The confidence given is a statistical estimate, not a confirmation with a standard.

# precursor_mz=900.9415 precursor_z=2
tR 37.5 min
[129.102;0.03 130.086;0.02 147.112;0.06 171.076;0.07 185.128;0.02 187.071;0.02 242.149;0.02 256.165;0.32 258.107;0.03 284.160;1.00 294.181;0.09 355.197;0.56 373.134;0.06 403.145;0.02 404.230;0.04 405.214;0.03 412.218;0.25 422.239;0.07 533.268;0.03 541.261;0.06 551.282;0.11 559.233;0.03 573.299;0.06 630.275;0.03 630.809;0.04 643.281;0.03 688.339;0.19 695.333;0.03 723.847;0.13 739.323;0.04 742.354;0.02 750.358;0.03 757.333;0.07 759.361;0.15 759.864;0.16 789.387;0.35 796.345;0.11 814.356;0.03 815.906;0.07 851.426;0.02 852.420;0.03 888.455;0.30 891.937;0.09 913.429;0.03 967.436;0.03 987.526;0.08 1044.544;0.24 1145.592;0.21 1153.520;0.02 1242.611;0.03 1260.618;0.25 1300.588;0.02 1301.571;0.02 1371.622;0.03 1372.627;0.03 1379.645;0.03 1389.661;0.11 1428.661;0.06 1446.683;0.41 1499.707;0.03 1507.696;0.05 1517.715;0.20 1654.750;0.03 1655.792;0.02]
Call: [+42.0106]-GALAGEDTGVVTHEQFK (prob. 0.99)
Mods: acetylation on the N-terminus
Formula: C78H121N21O28
Error: -0.3 ppm
Share of listed intensity explained: 96%
From protein: Serine/threonine-protein kinase PAK 6 (PAK6, Q9NQU5)
Protein positions: 375-391
Order not shown by the fragments: none
Peak assignments: 129.102 (y1-H2O); 130.086 (y1-NH3); 147.112 (y1); 171.076 (b2); 185.128 (AL internal); 187.071 (GE internal); 242.149 (LAG internal); 256.165 (a3); 258.107 (EQ internal); 284.160 (b3); 294.181 (y2); 355.197 (b4); 373.134 (AGED internal); 403.145 (GEDT internal); 404.230 (y3-H2O); 405.214 (y3-NH3); 412.218 (b5); 422.239 (y3); 533.268 (y4-H2O); 541.261 (b6); 551.282 (y4); 573.299 (y10^2); 630.809 (y11^2); 688.339 (y5); 695.333 (y12^2); 723.847 (y13^2); 739.323 (b8-H2O); 750.358 (y14-H2O^2); 757.333 (b8); 759.361 (y14^2); 759.864 (y14^2 iso1); 789.387 (y6); 796.345 (b9-H2O); 814.356 (b9); 815.906 (y15^2); 851.426 (y16^2); 888.455 (y7); 891.937 (parent-H2O^2); 913.429 (b10); 987.526 (y8); 1044.544 (y9); 1145.592 (y10); 1242.611 (y11-H2O); 1260.618 (y11); 1372.627 (y12-NH3); 1379.645 (b14); 1389.661 (y12); 1428.661 (y13-H2O); 1446.683 (y13); 1499.707 (y14-H2O); 1507.696 (b15); 1517.715 (y14)

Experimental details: organism=Homo sapiens. Protease used: trypsin. Fragmentation | HCD.